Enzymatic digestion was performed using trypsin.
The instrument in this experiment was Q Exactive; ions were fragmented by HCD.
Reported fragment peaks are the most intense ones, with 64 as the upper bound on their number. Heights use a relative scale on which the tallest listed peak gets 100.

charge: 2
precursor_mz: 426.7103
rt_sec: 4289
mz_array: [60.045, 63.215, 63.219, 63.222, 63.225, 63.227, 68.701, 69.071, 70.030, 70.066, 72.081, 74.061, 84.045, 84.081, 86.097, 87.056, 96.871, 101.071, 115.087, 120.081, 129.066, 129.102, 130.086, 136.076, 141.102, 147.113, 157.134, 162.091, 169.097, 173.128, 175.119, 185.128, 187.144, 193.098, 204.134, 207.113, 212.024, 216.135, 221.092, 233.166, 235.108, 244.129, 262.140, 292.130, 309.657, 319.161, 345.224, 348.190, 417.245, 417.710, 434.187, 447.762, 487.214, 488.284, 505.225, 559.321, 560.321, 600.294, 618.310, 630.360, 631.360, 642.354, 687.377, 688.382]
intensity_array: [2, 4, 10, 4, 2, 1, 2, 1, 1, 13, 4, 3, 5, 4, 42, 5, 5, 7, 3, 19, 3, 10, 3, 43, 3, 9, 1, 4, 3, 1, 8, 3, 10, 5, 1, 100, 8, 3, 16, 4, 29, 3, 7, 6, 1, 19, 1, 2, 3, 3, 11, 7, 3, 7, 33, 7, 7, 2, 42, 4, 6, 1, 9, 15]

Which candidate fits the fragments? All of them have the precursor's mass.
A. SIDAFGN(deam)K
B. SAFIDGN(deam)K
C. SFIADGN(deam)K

C - SFIADGN(deam)K.

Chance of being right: 0.99
Fragment assignments:
- 207.113: a2
- 86.097: L/I immonium
- 618.310: y6
- 505.225: y5
- 235.108: b2
- 120.081: F immonium
- 319.161: y3
- 434.187: y4
- 129.102: y1-H2O
- 147.113: y1
- 262.140: y2
- 84.081: K-NH3 immonium
- 130.086: y1-NH3
- 244.129: y2-H2O
- 185.128: internal IA
- 487.214: y5-H2O
- 60.045: a1
- 348.190: b3
- 600.294: y6-H2O
- 309.657: y6^2+
- 157.134: internal IA-CO